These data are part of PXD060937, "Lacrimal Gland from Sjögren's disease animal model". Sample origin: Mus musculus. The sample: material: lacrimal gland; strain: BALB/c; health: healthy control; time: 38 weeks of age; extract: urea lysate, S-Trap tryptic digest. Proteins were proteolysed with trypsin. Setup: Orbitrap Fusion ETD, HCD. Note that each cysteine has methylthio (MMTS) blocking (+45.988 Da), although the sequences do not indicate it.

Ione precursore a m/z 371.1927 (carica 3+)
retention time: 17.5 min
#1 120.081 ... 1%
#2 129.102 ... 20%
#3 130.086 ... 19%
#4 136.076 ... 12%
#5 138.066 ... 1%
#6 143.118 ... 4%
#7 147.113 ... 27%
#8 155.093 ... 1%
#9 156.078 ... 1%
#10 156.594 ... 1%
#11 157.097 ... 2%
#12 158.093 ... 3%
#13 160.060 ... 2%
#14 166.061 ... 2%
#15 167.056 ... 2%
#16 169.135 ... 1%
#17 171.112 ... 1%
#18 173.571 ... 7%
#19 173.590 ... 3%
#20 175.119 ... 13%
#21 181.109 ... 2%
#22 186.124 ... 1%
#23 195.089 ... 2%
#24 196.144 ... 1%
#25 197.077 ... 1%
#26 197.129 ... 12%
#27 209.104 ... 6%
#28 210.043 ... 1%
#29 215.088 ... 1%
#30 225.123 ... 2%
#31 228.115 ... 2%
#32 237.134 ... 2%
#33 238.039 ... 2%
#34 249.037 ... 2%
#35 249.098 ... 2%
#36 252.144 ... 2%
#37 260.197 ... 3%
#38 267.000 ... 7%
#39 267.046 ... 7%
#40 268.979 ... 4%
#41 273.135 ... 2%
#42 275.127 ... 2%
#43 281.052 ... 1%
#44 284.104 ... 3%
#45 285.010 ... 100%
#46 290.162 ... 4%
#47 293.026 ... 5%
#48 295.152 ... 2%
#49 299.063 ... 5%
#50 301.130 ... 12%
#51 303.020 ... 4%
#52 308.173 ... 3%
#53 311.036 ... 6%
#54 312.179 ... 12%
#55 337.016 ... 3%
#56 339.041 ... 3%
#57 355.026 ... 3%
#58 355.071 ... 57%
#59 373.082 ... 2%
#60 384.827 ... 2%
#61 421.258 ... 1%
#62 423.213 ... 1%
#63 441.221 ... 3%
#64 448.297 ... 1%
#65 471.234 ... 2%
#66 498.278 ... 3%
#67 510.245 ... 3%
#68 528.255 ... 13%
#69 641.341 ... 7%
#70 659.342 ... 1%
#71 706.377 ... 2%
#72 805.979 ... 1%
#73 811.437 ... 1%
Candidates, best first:
- YHAVISEHR | secure
PTMs: none
Chemical formula: C49H74N16O14
Monoisotopic mass: 1110.5570 Da
Precursor mass error: -0.7 ppm
Taxon: Mus musculus
Observed mass: 1110.556 Da
Residues whose order the peaks leave open: Y1-H2, A3-V4
Identified fragments:
- y1, 175.119
- y2, 312.179
- y2^2, 156.594
- y3, 441.221
- y4, 528.255
- y5, 641.341
- y7, 811.437
- b2, 301.130
- b4, 471.234
- y1-NH3, 158.093
- y2-NH3, 295.152
- y3-H2O, 423.213
- y4-H2O, 510.245
- a2, 273.135
- Imm-Y, 136.076